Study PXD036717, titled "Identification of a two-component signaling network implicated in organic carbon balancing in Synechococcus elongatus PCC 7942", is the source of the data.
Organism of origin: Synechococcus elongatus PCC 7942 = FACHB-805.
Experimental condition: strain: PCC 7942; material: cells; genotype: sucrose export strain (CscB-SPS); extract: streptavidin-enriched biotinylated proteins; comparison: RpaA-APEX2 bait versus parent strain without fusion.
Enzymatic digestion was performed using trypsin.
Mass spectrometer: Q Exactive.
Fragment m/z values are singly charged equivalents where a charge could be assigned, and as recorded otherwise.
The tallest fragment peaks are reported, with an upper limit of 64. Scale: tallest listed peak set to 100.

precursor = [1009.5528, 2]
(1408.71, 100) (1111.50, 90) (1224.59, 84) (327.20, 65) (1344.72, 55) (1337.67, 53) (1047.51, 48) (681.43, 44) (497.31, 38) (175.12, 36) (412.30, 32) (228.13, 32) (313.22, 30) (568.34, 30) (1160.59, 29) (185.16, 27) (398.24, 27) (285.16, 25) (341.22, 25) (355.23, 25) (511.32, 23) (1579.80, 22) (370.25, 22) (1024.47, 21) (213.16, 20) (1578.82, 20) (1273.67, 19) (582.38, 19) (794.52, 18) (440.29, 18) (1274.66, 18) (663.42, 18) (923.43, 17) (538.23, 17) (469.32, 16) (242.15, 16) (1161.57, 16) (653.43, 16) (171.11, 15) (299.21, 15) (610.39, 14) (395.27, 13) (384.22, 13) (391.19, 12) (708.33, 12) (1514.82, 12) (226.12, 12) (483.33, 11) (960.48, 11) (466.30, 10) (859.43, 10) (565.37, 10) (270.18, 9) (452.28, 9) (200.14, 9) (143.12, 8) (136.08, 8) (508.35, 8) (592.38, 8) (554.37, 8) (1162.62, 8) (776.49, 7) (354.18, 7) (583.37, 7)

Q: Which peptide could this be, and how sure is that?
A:
- VLGGIGIAIISTSQGIM[Oxidation]TDR, 99%

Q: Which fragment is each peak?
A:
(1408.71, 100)[y13] (1111.50, 90)[y10] (1224.59, 84)[y11] (327.20, 65)[b4] (1344.72, 55)[y13-CH4SO] (1337.67, 53)[y12] (1047.51, 48)[y10-CH4SO] (681.43, 44)[b8] (497.31, 38)[b6] (175.12, 36)[y1] (412.30, 32)[none] (228.13, 32)[LGG internal] (313.22, 30)[none] (568.34, 30)[none] (1160.59, 29)[y11-CH4SO] (185.16, 27)[a2] (398.24, 27)[none] (285.16, 25)[GGIG internal] (341.22, 25)[LGGI internal] (355.23, 25)[IGIA internal] (511.32, 23)[none] (1579.80, 22)[none] (370.25, 22)[none] (1024.47, 21)[y9] (213.16, 20)[b2] (1578.82, 20)[y15] (1273.67, 19)[y12-CH4SO] (582.38, 19)[none] (794.52, 18)[b9] (440.29, 18)[b5] (1274.66, 18)[none] (663.42, 18)[b8-H2O] (923.43, 17)[y8] (538.23, 17)[y4] (469.32, 16)[a6] (242.15, 16)[GIA internal] (1161.57, 16)[none] (653.43, 16)[a8] (171.11, 15)[LG internal] (299.21, 15)[a4] (610.39, 14)[b7] (395.27, 13)[none] (384.22, 13)[none] (391.19, 12)[y3] (708.33, 12)[y6] (1514.82, 12)[y15-CH4SO] (226.12, 12)[none] (483.33, 11)[none] (960.48, 11)[none] (466.30, 10)[none] (859.43, 10)[y8-CH4SO] (565.37, 10)[none] (270.18, 9)[b3] (452.28, 9)[none] (200.14, 9)[none] (143.12, 8)[LG-CO internal] (136.08, 8)[none] (508.35, 8)[none] (592.38, 8)[b7-H2O] (554.37, 8)[none] (1162.62, 8)[none] (776.49, 7)[none] (354.18, 7)[none] (583.37, 7)[none]